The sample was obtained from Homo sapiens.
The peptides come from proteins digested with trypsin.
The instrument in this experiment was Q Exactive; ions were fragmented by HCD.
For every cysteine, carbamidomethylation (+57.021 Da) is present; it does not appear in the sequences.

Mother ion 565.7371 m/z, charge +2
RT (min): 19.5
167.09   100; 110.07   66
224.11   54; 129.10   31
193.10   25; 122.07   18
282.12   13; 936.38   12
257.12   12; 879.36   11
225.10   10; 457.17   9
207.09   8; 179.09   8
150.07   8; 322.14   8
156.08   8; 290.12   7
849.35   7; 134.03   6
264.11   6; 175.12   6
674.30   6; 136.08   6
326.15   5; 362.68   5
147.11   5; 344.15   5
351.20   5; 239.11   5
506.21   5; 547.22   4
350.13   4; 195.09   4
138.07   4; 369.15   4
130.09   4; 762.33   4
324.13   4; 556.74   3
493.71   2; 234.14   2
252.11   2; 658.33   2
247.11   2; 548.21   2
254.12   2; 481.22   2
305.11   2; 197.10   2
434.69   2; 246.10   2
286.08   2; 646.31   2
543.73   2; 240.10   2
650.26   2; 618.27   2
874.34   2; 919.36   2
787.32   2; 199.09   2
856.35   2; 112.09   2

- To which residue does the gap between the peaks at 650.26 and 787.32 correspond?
  The interval measures 137.06 and matches histidine (H), residue mass 137.06.

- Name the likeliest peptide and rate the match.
  SGHSGSHHSHT (confidence 90%)

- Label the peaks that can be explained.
  257.12 -> y2, 344.15 -> y3, 481.22 -> y4, 618.27 -> y5, 762.33 -> y7, 849.35 -> y8, 493.71 -> y9^2, 282.12 -> b3, 369.15 -> b4, 650.26 -> b7, 787.32 -> b8, 874.34 -> b9, 506.21 -> b10^2, 239.11 -> y2-H2O, 326.15 -> y3-H2O, 264.11 -> b3-H2O, 856.35 -> b9-H2O, 254.12 -> a3, 556.74 -> precursor-H2O^2, 110.07 -> immonium H